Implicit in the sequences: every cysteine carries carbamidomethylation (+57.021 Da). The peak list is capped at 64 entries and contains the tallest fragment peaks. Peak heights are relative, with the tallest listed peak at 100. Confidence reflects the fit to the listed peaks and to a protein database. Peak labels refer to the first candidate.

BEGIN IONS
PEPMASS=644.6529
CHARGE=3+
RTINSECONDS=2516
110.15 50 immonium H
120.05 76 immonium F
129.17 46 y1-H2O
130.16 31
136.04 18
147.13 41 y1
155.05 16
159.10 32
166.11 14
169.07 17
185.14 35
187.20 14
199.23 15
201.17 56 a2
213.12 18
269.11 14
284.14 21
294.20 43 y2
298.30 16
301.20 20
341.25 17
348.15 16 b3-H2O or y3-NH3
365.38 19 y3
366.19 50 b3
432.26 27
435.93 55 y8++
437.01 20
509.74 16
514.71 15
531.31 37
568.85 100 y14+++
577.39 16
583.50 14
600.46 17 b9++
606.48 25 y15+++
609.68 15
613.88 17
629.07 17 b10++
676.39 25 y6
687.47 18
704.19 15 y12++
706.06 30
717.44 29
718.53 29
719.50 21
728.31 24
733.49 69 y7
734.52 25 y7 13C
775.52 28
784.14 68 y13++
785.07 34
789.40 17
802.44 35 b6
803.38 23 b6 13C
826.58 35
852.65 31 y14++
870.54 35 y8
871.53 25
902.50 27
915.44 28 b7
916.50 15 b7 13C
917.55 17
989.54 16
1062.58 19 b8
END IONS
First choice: DIHCFELFHGPTLAFK
Posterior probability: 99%
Theoretical neutral mass: 1930.9400 Da
Precursor error: -1.6 ppm
Explained intensity: 55%
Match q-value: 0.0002
Residues the ladder does not order: F5-E6, P11-L13

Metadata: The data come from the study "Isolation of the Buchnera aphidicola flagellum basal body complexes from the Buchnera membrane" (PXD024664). Sample: Buchnera aphidicola str. APS (Acyrthosiphon pisum). Experimental condition: strain: APS (symbiont of Acyrthosiphon pisum); material: Buchnera cells isolated from pea aphids; host: Acyrthosiphon pisum line LSR1, 4th instar. Proteins were proteolysed with trypsin. Acquisition was done on Orbitrap Fusion. MS2 resolution: low (0.5 m/z tolerance).